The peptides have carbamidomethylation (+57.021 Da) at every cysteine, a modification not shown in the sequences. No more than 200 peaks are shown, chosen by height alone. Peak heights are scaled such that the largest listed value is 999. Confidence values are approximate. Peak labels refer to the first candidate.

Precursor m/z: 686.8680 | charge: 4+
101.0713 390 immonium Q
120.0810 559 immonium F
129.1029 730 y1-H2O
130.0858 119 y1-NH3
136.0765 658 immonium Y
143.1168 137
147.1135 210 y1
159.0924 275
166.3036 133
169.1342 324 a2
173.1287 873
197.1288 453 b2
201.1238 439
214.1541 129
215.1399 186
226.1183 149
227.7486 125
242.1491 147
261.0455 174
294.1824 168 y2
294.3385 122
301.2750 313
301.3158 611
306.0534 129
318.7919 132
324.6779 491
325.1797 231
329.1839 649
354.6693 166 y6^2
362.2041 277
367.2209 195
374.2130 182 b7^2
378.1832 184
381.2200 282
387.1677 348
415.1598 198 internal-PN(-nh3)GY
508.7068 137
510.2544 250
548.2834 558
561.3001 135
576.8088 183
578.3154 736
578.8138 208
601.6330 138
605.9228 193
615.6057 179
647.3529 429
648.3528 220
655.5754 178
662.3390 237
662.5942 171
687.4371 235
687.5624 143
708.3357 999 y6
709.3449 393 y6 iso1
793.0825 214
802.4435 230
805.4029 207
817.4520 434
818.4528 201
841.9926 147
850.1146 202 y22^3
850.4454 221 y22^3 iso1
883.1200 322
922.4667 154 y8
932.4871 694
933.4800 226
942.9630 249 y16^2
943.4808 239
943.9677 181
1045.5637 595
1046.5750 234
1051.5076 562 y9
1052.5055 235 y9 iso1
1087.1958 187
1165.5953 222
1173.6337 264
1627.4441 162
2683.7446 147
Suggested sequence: VPTAIHQLYLDSNKIETIPN(-nh3)GYFK (confidence 0.35)
Neutral mass: 2743.443 Da

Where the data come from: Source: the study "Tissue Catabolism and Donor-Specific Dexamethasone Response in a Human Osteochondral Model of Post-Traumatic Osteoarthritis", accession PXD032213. The specimen is from Homo sapiens. Recorded for this sample: material: articular cartilage; clinical group: normal (Collins grade 0-1); treatment: no treatment; time: 21 days culture; medium: low-glucose phenol red-free DMEM. Peptides were generated by digestion with trypsin. Acquisition details: instrument Q Exactive HF-X, fragmentation HCD.